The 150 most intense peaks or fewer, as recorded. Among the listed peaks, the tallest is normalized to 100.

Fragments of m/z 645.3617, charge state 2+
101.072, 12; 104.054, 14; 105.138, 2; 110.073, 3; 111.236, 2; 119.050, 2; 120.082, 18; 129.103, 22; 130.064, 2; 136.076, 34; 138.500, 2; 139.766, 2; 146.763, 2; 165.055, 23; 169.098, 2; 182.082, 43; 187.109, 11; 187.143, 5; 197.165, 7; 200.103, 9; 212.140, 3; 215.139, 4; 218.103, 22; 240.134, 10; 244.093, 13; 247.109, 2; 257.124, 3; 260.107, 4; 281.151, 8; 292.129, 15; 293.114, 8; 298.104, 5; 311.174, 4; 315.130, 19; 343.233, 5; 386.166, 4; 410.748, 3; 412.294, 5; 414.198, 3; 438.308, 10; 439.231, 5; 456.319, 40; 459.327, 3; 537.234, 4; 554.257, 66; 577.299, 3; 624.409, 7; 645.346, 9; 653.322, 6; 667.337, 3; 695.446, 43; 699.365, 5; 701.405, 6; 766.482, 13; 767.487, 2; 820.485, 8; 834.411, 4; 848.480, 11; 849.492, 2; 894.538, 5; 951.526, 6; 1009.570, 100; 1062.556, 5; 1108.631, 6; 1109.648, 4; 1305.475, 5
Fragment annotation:
- 182.08: y(1)
- 281.15: y(2)
- 834.41: y(8)
- 343.23: b(3)
- 456.32: b(4)
- 624.41: b(6)
- 695.45: b(7)
- 766.48: b(8)
- 894.54: b(9)
- 1009.57: b(10)
- 1108.63: b(11)
- 212.14: b(2)-H2O
- 438.31: b(4)-H2O
- 169.10: internal PA
- 187.14: internal TI-CO
- 200.10: internal AQ
- 215.14: internal TI
- 240.13: internal PAA
- 244.09: internal QD
- 311.17: internal PAAA
- 315.13: internal AQD
- 386.17: internal AAQD
- 414.20: internal AQDV
- 439.23: internal PAAAQ
- 554.26: internal PAAAQD
- 101.07: immonium Q
- 136.08: immonium Y
- 767.49: b(8) 13C
Suggested sequence: KTILPAAAQDVY (99%)
Formula: C59H96N14O18; Backbone bonds with an ion: 8 of 11; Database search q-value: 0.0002; Source protein: Dolichyl-diphosphooligosaccharide--protein glycosyltransferase subunit 1 (RPN1, P04843); Position in protein: 281-292; Observed mass: 1288.709 Da; Stretches of unproven order: K1-I3, P5-A6

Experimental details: The sample originates from Homo sapiens. Conditions of this sample: extract: MHC class I immunoprecipitated peptides. No protease was added before measurement. Analysis was carried out on orbitrap.